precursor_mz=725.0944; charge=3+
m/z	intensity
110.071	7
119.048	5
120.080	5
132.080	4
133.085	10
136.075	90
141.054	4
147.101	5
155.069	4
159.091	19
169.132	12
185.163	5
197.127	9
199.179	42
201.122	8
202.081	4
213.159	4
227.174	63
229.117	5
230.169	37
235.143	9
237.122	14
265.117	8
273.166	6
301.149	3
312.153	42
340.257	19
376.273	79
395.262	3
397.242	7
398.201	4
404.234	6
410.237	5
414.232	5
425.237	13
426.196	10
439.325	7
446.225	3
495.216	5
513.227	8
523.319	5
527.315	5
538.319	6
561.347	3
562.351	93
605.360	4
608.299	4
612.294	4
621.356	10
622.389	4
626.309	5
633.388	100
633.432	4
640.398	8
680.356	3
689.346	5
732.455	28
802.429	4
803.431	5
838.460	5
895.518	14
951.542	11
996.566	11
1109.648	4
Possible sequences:
* LLIVSNPVDILTYVAWK(tmt)	65%
* LIIVSNPVDILTYVAWK(tmt)	15%
* IIIVSNPVDILTYVAWK(tmt)	15%
Mass alone cannot separate the I and L versions.
Observed mass: 2172.261 Da
Assignments, assuming the first:
y1: 376.273
y2: 562.351
y3: 633.388
y4: 732.455
y5: 895.518
y6: 996.566
y7: 1109.648
b2: 227.174
b3: 340.257
b4: 439.325
b6: 640.398
b9: 951.542
y2-NH3 2+: 273.166
b6-H2O: 622.389
a2: 199.179
int PV-CO: 169.132
int IV-CO: 185.163
int PV: 197.127
int DI-CO: 201.122
int SN: 202.081
int IV: 213.159
int DI: 229.117
int TY-CO: 237.122
int TY: 265.117
int VSN: 301.149
int PVD: 312.153
int VSNP: 398.201
int IVSN: 414.232
int PVDI: 425.237
int NPVD: 426.196
int PVDIL: 538.319
imm(Y): 136.075
imm(W): 159.091
cleaved tag: 230.169

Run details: Protease used: trypsin. Fragmentation was carried out by HCD.